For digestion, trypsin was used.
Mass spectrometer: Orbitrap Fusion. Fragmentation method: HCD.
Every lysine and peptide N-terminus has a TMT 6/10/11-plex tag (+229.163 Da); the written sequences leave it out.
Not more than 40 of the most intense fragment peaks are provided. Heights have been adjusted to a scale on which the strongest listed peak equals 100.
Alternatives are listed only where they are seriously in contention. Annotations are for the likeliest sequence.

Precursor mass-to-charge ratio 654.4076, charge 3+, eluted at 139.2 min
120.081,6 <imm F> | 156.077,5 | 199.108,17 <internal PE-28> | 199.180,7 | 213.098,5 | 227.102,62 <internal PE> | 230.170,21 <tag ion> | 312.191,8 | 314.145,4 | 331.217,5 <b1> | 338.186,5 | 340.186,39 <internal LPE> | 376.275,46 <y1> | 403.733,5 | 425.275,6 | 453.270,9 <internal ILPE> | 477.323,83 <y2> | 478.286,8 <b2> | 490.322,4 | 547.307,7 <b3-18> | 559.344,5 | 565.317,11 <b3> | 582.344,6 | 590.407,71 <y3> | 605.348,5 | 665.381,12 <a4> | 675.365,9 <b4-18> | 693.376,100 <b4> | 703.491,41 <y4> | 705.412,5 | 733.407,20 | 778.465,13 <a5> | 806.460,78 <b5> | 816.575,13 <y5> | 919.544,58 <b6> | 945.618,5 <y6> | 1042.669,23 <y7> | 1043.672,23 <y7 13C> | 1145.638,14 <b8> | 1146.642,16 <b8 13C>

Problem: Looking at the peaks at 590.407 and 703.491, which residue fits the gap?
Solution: The gap comes to 113.084. The residue that fits is leucine or isoleucine (L/I), residue mass 113.084.

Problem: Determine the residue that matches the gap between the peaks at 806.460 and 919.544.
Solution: Subtraction gives 113.084, which matches the residue mass of leucine or isoleucine (L/I) (113.084).

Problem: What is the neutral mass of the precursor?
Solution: Computed: 1960.201 Da. Method: (m/z − 1.00728) × 3.

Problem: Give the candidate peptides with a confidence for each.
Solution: TFSQILPEIIITK - 99%

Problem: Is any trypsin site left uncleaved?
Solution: Zero.

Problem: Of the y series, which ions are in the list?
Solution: y1, y2, y3, y4, y5, y6 and y7.

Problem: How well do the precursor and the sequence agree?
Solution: By calculation the m/z is 654.4078, which means an error of -0.2 ppm.